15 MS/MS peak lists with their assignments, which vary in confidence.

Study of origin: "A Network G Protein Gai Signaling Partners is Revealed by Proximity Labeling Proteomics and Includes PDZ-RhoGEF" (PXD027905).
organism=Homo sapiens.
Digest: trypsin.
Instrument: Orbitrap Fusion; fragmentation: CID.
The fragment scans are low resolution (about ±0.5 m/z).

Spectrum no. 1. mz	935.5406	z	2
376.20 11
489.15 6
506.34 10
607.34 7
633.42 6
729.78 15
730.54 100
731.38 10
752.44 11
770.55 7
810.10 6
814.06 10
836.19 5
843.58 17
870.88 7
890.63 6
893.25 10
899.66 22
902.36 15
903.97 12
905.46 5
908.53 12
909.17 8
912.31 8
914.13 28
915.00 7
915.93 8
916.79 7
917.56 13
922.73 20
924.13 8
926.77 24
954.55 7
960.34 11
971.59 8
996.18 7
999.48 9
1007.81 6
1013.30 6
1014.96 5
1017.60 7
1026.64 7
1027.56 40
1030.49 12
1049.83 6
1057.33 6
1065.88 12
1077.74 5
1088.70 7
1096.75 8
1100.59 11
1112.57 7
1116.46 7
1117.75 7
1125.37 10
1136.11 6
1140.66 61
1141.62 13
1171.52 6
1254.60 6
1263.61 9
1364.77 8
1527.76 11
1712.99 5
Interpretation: [+229.1629]-LYTYEQIPGSLK[+229.1629] (confidence 99%)
Modified residues: a TMT 6/10/11-plex tag on the N-terminus and a TMT 6/10/11-plex tag on K12; Precursor error: +0.7 ppm; Taxon: Homo sapiens; Precursor neutral mass: 1869.067 Da
Fragment annotation: 376.20 is y1+, 506.34 is b2+, 607.34 is b3+, 633.42 is y4+, 730.54 is y5+, 731.38 is y5+ 13C, 752.44 is b4-H2O+, 770.55 is b4+, 843.58 is y6+, 899.66 is b5+, 926.77 is parent-H2O++, 954.55 is y7-NH3+, 971.59 is y7+, 1027.56 is b6+, 1100.59 is y8+, 1112.57 is a7+, 1140.66 is b7+, 1141.62 is b7+ 13C, 1263.61 is y9+, 1364.77 is y10+, 1527.76 is y11+

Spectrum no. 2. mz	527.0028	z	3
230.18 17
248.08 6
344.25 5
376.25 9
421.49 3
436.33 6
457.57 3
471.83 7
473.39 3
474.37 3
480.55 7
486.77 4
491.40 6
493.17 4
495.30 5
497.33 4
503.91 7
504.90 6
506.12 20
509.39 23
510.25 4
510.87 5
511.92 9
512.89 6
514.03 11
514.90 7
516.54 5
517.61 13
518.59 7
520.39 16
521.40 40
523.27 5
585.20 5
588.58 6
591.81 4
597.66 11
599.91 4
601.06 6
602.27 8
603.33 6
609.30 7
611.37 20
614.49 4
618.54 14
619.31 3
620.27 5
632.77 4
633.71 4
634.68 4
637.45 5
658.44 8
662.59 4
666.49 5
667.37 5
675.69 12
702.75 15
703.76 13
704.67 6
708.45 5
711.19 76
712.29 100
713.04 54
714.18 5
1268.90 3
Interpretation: [+229.1629]-SALWLLAPPLLR (confidence 60%)
Precursor neutral mass: 1577.987 Da
Fragment annotation: 473.39 is a3+, 521.40 is parent-H2O+++, 666.49 is y6+, 702.75 is b11++

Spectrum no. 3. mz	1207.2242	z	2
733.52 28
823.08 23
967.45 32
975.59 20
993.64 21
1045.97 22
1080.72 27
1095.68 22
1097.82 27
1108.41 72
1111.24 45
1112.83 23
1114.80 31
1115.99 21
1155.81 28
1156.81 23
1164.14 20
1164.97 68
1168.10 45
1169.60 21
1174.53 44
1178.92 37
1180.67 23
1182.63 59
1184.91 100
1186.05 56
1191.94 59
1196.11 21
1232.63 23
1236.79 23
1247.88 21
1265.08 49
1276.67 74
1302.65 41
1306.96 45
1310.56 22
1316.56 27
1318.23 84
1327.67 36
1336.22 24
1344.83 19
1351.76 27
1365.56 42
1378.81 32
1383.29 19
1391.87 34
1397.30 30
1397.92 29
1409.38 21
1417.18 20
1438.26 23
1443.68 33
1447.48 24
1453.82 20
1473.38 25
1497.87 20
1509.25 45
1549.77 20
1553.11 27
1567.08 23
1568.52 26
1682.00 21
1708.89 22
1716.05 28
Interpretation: [+229.1629]-WFTDTSIILFLNK[+229.1629]K[+229.1629] (confidence 90%)
Modified residues: a TMT 6/10/11-plex tag on the N-terminus, a TMT 6/10/11-plex tag on K13 and a TMT 6/10/11-plex tag on K14; Precursor error: -2.1 ppm; Precursor neutral mass: 2412.434 Da
Fragment annotation: 733.52 is y2+, 967.45 is b6+, 1080.72 is b7+, 1306.96 is b9+, 1453.82 is b10+

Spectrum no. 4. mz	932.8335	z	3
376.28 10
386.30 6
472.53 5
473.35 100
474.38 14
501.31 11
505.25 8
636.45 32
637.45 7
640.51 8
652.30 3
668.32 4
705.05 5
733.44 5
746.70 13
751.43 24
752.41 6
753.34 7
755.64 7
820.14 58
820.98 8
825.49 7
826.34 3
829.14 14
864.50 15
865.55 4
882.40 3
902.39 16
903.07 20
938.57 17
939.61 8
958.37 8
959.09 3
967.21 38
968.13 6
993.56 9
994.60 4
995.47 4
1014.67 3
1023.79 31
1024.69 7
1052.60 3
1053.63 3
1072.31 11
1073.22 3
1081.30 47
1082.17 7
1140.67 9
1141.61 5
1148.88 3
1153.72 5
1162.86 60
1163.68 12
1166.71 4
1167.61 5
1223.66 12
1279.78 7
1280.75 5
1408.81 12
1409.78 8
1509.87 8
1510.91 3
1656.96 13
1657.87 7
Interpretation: [+229.1629]-GVDPNLINNLETFFELDYPK[+229.1629] (confidence 99%)
Modified residues: a TMT 6/10/11-plex tag on the N-terminus and a TMT 6/10/11-plex tag on K20; Precursor error: -0.0 ppm; Taxon: Homo sapiens; Precursor neutral mass: 2795.479 Da
Fragment annotation: 376.28 is y1+, 386.30 is b2+, 473.35 is y2+, 474.38 is y2+ 13C, 501.31 is b3+, 636.45 is y3+, 637.45 is y3+ 13C, 640.51 is b10++, 705.05 is b11++, 733.44 is y4-H2O+, 746.70 is b12-H2O++, 751.43 is y4+, 752.41 is y4+ 13C, 755.64 is b12++, 820.14 is b13-H2O++, 825.49 is b6+, 826.34 is b6+ 13C, 829.14 is b13++, 864.50 is y5+, 865.55 is y5+ 13C, 902.39 is b14++, 938.57 is b7+, 939.61 is b7+ 13C, 967.21 is b15++, 993.56 is y6+, 994.60 is y6+ 13C, 1014.67 is b16-H2O++, 1023.79 is b16++, 1052.60 is b8+, 1072.31 is b17-H2O++, 1081.30 is b17++, 1140.67 is y7+, 1141.61 is y7+ 13C, 1148.88 is y17++, 1153.72 is b18-H2O++, 1162.86 is b18++, 1166.71 is b9+, 1279.78 is b10+, 1280.75 is b10+ 13C, 1408.81 is b11+, 1409.78 is b11+ 13C, 1509.87 is b12+, 1510.91 is b12+ 13C, 1656.96 is b13+, 1657.87 is b13+ 13C

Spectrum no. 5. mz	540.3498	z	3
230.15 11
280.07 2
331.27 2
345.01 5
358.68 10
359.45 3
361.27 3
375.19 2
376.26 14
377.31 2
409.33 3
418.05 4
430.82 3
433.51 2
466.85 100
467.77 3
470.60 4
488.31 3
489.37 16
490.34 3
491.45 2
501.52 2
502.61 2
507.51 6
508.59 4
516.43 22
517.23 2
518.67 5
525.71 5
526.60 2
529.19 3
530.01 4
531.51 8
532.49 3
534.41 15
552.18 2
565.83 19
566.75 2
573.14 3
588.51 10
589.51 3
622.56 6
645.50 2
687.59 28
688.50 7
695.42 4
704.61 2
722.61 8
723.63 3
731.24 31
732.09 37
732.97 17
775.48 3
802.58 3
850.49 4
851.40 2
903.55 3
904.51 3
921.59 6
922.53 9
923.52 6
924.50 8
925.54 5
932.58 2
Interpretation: [+229.1629]-K[+229.1629]ETDVVLK[+229.1629] (confidence 99%)
Modified residues: a TMT 6/10/11-plex tag on the N-terminus, a TMT 6/10/11-plex tag on K1 and a TMT 6/10/11-plex tag on K8; Precursor error: +0.1 ppm; Taxon: Homo sapiens; Precursor neutral mass: 1618.028 Da
Fragment annotation: 358.68 is b2++, 376.26 is y1+, 377.31 is y1+ 13C, 466.85 is b4++, 489.37 is y2+, 490.34 is y2+ 13C, 516.43 is b5++, 534.41 is parent-H2O+++, 565.83 is b6++, 588.51 is y3+, 589.51 is y3+ 13C, 622.56 is b7++, 687.59 is y4+, 802.58 is y5+, 903.55 is y6+, 932.58 is b4+

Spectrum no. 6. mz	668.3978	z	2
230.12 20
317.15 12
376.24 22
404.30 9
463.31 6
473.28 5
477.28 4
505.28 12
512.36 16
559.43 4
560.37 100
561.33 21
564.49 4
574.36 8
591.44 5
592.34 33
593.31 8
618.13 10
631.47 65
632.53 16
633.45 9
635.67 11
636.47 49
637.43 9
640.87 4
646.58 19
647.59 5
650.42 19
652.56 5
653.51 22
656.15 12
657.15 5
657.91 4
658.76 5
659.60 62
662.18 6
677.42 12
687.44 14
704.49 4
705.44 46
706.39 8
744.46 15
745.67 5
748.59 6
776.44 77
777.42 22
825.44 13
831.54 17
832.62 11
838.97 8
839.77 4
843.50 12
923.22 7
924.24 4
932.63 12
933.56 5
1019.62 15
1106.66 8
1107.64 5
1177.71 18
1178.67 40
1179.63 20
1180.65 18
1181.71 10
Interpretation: [+229.1629]-SSTSIAPSK[+229.1629] (confidence 99%)
Modified residues: a TMT 6/10/11-plex tag on the N-terminus and a TMT 6/10/11-plex tag on K9; Precursor error: -0.1 ppm; Taxon: Homo sapiens; Precursor neutral mass: 1334.781 Da
Fragment annotation: 317.15 is b1+, 376.24 is a2+ or y1+, 404.30 is b2+, 463.31 is y2+, 477.28 is a3+, 505.28 is b3+, 560.37 is y3+, 561.33 is y3+ 13C, 574.36 is b4-H2O+, 592.34 is b4+, 593.31 is b4+ 13C, 631.47 is y4+, 632.53 is y4+ 13C, 659.60 is parent-H2O++, 677.42 is a5+, 687.44 is b5-H2O+, 705.44 is b5+, 706.39 is b5+ 13C, 744.46 is y5+, 776.44 is b6+, 777.42 is b6+ 13C, 831.54 is y6+, 832.62 is y6+ 13C, 932.63 is y7+, 933.56 is y7+ 13C, 1019.62 is y8+

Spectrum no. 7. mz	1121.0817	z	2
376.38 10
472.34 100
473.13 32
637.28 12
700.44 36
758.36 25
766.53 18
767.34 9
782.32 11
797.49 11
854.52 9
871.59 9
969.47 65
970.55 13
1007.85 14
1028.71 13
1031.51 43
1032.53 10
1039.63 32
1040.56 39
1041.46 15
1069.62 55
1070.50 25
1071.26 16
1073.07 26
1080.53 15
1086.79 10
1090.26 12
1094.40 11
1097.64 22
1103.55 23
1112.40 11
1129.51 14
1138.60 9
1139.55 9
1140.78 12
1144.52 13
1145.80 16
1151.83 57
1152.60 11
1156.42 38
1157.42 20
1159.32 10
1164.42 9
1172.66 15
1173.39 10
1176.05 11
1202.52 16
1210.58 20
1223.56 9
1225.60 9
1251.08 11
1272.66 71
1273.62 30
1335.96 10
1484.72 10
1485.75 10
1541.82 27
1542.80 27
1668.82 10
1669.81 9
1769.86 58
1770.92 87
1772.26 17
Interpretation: [+229.1629]-LTEGQGSEIQPGDLDPLSR (confidence 90%)
Modified residues: a TMT 6/10/11-plex tag on the N-terminus; Precursor error: +0.0 ppm; Taxon: Homo sapiens; Precursor neutral mass: 2240.149 Da
Fragment annotation: 472.34 is y4+, 700.44 is y6+, 758.36 is b5+, 854.52 is y8-H2O+, 969.47 is y9+, 970.55 is y9+ 13C, 1031.51 is b8+, 1032.53 is b8+ 13C, 1080.53 is y10-NH3+, 1097.64 is y10+, 1112.40 is parent-H2O++, 1144.52 is b9+, 1210.58 is y11+, 1272.66 is b10+, 1273.62 is b10+ 13C, 1541.82 is b13+, 1542.80 is b13+ 13C, 1668.82 is y16+, 1669.81 is y16+ 13C, 1769.86 is b15+

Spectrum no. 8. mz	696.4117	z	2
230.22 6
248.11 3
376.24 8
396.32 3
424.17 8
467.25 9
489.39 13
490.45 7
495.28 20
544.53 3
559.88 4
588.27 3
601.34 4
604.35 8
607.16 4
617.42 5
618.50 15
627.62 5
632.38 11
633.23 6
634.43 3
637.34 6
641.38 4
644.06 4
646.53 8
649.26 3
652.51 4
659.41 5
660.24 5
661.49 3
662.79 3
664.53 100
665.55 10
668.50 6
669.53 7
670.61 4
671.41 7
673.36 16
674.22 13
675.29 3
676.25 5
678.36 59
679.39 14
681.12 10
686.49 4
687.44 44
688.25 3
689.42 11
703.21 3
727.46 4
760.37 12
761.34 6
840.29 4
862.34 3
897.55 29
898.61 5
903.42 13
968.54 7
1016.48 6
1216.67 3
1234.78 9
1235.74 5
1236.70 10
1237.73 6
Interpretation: [+229.1629]-GHAHAAEIK[+229.1629] (confidence 99%)
Modified residues: a TMT 6/10/11-plex tag on the N-terminus and a TMT 6/10/11-plex tag on K9; Precursor error: +0.1 ppm; Taxon: Homo sapiens; Precursor neutral mass: 1390.809 Da
Fragment annotation: 376.24 is y1+, 396.32 is a2+, 424.17 is b2+, 467.25 is a3+, 489.39 is y2+, 495.28 is b3+, 601.34 is y3-NH3+, 604.35 is a4+, 618.50 is y3+, 632.38 is b4+, 633.23 is b4+ 13C, 671.41 is y4-H2O+, 687.44 is parent-H2O++, 689.42 is y4+, 760.37 is y5+, 761.34 is y5+ 13C, 897.55 is y6+, 898.61 is y6+ 13C, 903.42 is b7+, 968.54 is y7+, 1016.48 is b8+

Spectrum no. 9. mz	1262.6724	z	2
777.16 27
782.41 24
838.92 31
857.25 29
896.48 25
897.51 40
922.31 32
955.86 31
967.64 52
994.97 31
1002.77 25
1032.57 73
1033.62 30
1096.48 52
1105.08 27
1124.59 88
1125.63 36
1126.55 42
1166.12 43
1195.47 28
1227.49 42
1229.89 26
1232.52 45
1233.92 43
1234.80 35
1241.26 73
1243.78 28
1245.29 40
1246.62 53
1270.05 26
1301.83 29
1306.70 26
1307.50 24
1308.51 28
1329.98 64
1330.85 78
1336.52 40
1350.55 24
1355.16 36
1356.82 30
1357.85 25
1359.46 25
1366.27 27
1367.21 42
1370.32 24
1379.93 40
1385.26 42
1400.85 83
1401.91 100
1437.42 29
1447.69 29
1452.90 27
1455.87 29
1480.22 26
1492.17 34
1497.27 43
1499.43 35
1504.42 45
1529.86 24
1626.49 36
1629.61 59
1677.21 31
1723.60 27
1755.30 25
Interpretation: [+229.1629]-GGFSFGNVEPASLPSASVFVLGR (confidence 90%)
Modified residues: a TMT 6/10/11-plex tag on the N-terminus; Precursor error: -0.9 ppm; Taxon: Homo sapiens; Precursor neutral mass: 2523.330 Da
Fragment annotation: 782.41 is b6+, 896.48 is b7+, 1032.57 is y10+, 1033.62 is y10+ 13C, 1124.59 is b9+, 1125.63 is b9+ 13C, 1400.85 is y14+, 1529.86 is y15+

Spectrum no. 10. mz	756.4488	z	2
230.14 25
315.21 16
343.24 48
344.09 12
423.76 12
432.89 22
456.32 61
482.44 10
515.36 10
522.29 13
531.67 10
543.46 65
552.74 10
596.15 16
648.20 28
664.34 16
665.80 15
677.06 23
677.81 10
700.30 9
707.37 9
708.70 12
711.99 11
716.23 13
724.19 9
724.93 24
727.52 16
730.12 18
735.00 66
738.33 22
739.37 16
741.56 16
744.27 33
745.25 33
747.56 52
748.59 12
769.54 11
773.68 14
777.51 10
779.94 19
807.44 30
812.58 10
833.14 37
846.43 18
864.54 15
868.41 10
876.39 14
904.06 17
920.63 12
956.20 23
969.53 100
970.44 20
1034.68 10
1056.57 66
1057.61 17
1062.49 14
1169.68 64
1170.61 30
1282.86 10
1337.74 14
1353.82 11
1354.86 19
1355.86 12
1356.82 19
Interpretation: [+229.1629]-LLSPSHVVQFR (confidence 99%)
Modified residues: a TMT 6/10/11-plex tag on the N-terminus; Precursor error: +0.5 ppm; Taxon: Homo sapiens; Precursor neutral mass: 1510.883 Da
Fragment annotation: 315.21 is a1+, 343.24 is b1+, 432.89 is b6++, 456.32 is b2+, 482.44 is b7++, 515.36 is a3+, 543.46 is b3+, 727.52 is b5+, 747.56 is parent-H2O++, 846.43 is b6-H2O+, 864.54 is b6+, 969.53 is y8+, 970.44 is y8+ 13C, 1034.68 is a8+, 1056.57 is y9+, 1057.61 is y9+ 13C, 1169.68 is y10+, 1170.61 is y10+ 13C, 1337.74 is b10+

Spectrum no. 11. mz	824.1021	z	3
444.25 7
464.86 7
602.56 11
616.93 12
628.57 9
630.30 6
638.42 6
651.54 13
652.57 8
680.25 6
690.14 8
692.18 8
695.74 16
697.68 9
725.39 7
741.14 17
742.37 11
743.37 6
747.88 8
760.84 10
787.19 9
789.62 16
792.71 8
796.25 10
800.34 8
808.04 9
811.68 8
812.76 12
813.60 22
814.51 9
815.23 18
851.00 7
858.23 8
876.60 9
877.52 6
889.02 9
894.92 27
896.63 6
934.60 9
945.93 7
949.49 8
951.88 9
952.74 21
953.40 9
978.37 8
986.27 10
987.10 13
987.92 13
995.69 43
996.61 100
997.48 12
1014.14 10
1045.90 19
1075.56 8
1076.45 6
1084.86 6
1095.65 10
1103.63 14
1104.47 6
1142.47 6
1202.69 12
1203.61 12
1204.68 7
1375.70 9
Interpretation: [+229.1629]-GIPVELWAHYVEELNSTQR (confidence 90%)
Modified residues: a TMT 6/10/11-plex tag on the N-terminus; Precursor error: -0.4 ppm; Taxon: Homo sapiens; Precursor neutral mass: 2469.284 Da
Fragment annotation: 616.93 is b9++, 725.39 is b5+, 747.88 is b11++, 808.04 is y13-H2O++, 812.76 is b12++, 996.61 is a7+, 1075.56 is y9+, 1076.45 is y9+ 13C, 1084.86 is b17++, 1095.65 is b8+, 1375.70 is y11+

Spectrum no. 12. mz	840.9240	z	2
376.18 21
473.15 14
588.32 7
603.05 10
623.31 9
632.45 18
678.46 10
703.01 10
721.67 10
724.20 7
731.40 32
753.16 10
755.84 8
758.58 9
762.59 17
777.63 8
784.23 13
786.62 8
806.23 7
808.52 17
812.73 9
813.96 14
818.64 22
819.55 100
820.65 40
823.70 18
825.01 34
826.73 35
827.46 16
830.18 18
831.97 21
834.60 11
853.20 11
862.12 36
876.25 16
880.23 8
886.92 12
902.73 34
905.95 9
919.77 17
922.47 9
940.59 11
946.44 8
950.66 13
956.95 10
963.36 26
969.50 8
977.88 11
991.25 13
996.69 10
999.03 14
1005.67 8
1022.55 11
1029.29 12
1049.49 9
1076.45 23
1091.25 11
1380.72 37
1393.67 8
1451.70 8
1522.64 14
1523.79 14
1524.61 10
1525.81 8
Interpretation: [+229.1629]-AGGGC[+57.0215]VMTIGEMLR (confidence 99%)
Modified residues: a TMT 6/10/11-plex tag on the N-terminus and carbamidomethylation on C5; Precursor error: -1.5 ppm; Taxon: Homo sapiens; Precursor neutral mass: 1679.833 Da
Fragment annotation: 588.32 is y5-NH3+, 632.45 is b5+, 731.40 is b6+, 819.55 is y7+, 820.65 is y7+ 13C, 831.97 is parent-H2O++, 946.44 is b8-NH3+, 950.66 is y8+, 963.36 is b8+, 1049.49 is y9+, 1076.45 is b9+, 1380.72 is y13+, 1393.67 is b12+

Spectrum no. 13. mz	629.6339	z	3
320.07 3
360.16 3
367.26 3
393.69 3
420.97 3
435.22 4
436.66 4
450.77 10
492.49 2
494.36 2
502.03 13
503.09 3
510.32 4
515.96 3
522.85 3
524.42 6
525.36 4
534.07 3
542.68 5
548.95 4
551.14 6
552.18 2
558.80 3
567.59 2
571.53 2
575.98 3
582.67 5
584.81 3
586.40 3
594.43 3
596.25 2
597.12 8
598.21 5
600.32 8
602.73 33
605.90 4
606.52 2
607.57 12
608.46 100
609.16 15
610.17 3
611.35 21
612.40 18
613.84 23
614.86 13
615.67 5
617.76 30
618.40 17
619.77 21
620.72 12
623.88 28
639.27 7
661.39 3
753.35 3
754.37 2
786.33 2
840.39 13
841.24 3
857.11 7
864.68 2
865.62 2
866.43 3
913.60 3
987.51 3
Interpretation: [+229.1629]-HSANM[+15.9949]NFSNHNNVR (confidence 99%)
Modified residues: a TMT 6/10/11-plex tag on the N-terminus and oxidation on M5; Precursor error: -0.3 ppm; Taxon: Homo sapiens; Precursor neutral mass: 1885.880 Da
Fragment annotation: 367.26 is b1+, 450.77 is b6++, 502.03 is y4+, 503.09 is y4+ 13C, 611.35 is a4+, 623.88 is parent-H2O+++, 753.35 is y6+, 786.33 is b5+, 840.39 is y7+, 841.24 is y7+ 13C, 987.51 is y8+

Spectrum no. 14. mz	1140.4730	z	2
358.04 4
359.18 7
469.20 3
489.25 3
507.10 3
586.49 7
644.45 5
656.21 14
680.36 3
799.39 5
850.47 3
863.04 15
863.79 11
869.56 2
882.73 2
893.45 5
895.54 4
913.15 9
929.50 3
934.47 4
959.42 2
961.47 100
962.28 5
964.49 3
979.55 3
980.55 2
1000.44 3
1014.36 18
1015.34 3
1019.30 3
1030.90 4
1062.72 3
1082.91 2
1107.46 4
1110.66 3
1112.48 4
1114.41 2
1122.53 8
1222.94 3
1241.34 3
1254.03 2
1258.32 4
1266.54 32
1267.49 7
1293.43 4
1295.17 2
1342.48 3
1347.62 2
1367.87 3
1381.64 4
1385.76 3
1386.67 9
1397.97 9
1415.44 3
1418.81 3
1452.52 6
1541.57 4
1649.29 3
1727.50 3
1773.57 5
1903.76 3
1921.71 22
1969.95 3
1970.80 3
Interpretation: [+229.1629]-EPPWC[+57.0215]DGSYC[+57.0215]YEC[+57.0215]TAR (confidence 99%)
Modified residues: a TMT 6/10/11-plex tag on the N-terminus, carbamidomethylation on C5, carbamidomethylation on C10 and carbamidomethylation on C13; Precursor error: +1.3 ppm; Taxon: Homo sapiens; Precursor neutral mass: 2278.931 Da
Fragment annotation: 359.18 is b1+, 489.25 is y4-H2O+, 507.10 is y4+, 799.39 is y6+, 913.15 is y14++, 959.42 is y7+, 961.47 is y15++, 1014.36 is b6+, 1015.34 is b6+ 13C, 1122.53 is y8+, 1266.54 is y10+, 1267.49 is y10+ 13C, 1381.64 is y11+, 1541.57 is y12+, 1727.50 is y13+, 1773.57 is b12+, 1903.76 is y15-H2O+, 1921.71 is y15+

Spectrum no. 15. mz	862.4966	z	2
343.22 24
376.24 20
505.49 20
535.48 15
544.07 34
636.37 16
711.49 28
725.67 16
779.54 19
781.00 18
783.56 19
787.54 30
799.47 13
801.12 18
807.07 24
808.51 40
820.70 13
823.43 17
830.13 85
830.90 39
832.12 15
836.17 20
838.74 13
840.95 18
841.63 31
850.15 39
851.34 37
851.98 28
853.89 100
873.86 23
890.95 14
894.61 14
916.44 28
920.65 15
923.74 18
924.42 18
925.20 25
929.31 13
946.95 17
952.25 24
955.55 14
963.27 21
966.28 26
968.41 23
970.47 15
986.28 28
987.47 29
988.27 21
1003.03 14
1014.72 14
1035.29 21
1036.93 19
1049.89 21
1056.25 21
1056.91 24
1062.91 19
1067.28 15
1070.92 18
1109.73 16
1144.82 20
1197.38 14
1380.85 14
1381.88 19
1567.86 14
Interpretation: [+229.1629]-LC[+57.0215]ANLDAFTIK[+229.1629] (confidence 95%)
Modified residues: a TMT 6/10/11-plex tag on the N-terminus, carbamidomethylation on C2 and a TMT 6/10/11-plex tag on K11; Precursor error: +2.4 ppm; Taxon: Homo sapiens; Precursor neutral mass: 1722.979 Da
Fragment annotation: 343.22 is b1+, 376.24 is y1+, 808.51 is y5+, 853.89 is parent-H2O++, 916.44 is b6+, 923.74 is y6+, 970.47 is b7-NH3+, 987.47 is b7+, 1381.88 is y10+